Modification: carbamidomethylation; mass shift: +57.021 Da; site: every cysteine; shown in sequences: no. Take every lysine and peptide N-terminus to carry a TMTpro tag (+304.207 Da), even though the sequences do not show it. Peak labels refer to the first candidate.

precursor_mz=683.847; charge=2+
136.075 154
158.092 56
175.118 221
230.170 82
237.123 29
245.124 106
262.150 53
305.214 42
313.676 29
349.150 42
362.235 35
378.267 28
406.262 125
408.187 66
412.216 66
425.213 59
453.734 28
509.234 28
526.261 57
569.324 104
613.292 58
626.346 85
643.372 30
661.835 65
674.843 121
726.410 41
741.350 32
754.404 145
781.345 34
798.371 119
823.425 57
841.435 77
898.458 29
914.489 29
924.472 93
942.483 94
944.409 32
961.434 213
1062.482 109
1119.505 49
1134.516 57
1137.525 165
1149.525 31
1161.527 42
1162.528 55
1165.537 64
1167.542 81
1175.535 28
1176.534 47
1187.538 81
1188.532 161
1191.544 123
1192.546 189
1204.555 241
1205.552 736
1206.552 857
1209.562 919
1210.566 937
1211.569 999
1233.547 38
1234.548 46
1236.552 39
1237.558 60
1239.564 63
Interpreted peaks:
ion	m/z
y1 +R	175.12
y2 +S	262.15
y3 +Y	425.21
y4 +T	526.26
y5 +S	613.29
y6 +Q	741.35
y7 +G	798.37
y8 +Y	961.43
b1 +T	406.26
b2 +Y	569.32
b3 +G	626.35
b4 +Q	754.40
b5 +S	841.44
b6 +T	942.48
y1-NH3	158.09
y2-NH3	245.12
y3-NH3	408.19
y4-NH3	509.23
y7-NH3	781.35
y8-NH3	944.41
b5-H2O	823.43
b6-H2O	924.47
a1	378.27
a4	726.41
a6	914.49
precursor-H2O++	674.84
internal YGQ	349.15
imm(Y)	136.08
whole tag	305.21
Candidate: TYGQSTYSR 0.99
Monoisotopic mass: 1365.6849 Da
Cleavages seen: 8 of 8
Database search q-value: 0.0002
Organism: Homo sapiens

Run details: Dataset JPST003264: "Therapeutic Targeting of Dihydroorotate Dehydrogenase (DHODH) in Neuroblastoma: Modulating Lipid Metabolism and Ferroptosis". Source organism: Homo sapiens. Sample details: strain: SK-N-BE(2)C; material: cells; medium: DMEM with 10% fetal bovine serum; mixed conditions: Regorafenib vs DMSO vehicle, DHODH shRNA knockdown vs LacZ control; fraction: fraction 7. Enzyme used for proteolysis: trypsin. Fragmentation: HCD; instrument: Orbitrap Fusion Lumos.